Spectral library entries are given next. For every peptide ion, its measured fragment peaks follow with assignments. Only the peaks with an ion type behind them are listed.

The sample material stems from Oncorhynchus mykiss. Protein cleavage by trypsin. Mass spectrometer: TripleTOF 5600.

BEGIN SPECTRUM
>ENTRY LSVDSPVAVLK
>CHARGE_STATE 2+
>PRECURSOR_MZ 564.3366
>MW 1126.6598
m/z (Th) & INTENSITY (%) & annotation \\
201.126 & 19 & b2 \\
260.196 & 9 & y2 \\
268.166 & 14 & int. PVA \\
282.185 & 14 & b3-H2O \\
415.219 & 9 & b4 \\
430.297 & 17 & y4 \\
626.422 & 26 & y6 \\
713.456 & 24 & y7 \\
811.468 & 5 & y8-NH3 \\
828.483 & 100 & y8 \\
850.469 & 5 & b9-H2O \\
927.545 & 54 & y9 \\
1014.585 & 40 & y10 \\
END SPECTRUM
Match probability: 0.99

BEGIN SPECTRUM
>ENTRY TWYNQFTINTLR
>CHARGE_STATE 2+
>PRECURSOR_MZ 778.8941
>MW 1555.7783
m/z (Th) & INTENSITY (%) & annotation \\
260.138 & 39 & a2 \\
503.297 & 49 & y4 \\
717.430 & 89 & y6 \\
992.560 & 59 & y8 \\
1106.603 & 100 & y9 \\
END SPECTRUM
Match probability: 0.99

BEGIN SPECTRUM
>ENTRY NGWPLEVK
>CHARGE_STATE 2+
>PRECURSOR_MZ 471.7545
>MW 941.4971
m/z (Th) & INTENSITY (%) & annotation \\
211.147 & 6 & int. PL \\
244.109 & 6 & int. GW \\
246.185 & 5 & y2 \\
357.213 & 7 & y3-H2O \\
358.149 & 17 & b3 \\
439.260 & 5 & int. PLEV \\
488.299 & 5 & y4 \\
585.364 & 100 & y5 \\
828.477 & 6 & y7 \\
END SPECTRUM
Match probability: 0.95